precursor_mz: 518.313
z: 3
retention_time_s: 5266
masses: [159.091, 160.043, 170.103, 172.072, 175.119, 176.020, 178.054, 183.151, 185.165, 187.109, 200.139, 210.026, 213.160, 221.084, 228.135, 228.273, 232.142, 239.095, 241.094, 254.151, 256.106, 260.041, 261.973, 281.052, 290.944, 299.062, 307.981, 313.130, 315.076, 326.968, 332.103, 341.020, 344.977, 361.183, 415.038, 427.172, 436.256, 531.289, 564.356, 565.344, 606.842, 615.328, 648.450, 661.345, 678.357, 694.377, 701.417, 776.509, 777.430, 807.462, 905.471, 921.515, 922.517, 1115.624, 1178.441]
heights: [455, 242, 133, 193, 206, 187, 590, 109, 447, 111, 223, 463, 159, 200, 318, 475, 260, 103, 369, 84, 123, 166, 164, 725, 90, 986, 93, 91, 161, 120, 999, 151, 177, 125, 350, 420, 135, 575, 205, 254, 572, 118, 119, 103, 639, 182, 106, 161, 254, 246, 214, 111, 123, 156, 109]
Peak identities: 175.119 [y1 +R]; 232.142 [y2 +G]; 361.183 [y3 +E]; 531.289 [y5 +GL]; 678.357 [y6 +F]; 777.430 [y7 +V]; 1115.624 [y10 +PIQ]; 606.842 [y11^2+ +P]; 213.160 [b2 +LV]; 648.450 [b6]; 776.509 [b7 +Q]; 185.165 [a2]; 436.256 [int PPIQ]
Plausible peptides:
- LVKPPIQVFGLEGR 0.99
Mods: none
Formula: C73H121N19O18
Cleavages seen: 10 of 13
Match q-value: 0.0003
Observed mass: 1551.917 Da
Residues whose order the peaks leave open: L1-V2, P5-I6, G10-L11

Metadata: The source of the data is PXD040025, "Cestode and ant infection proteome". The sample is from Temnothorax nylanderi. The digest was prepared with trypsin. MS instrument: Q Exactive HF | fragmentation: HCD.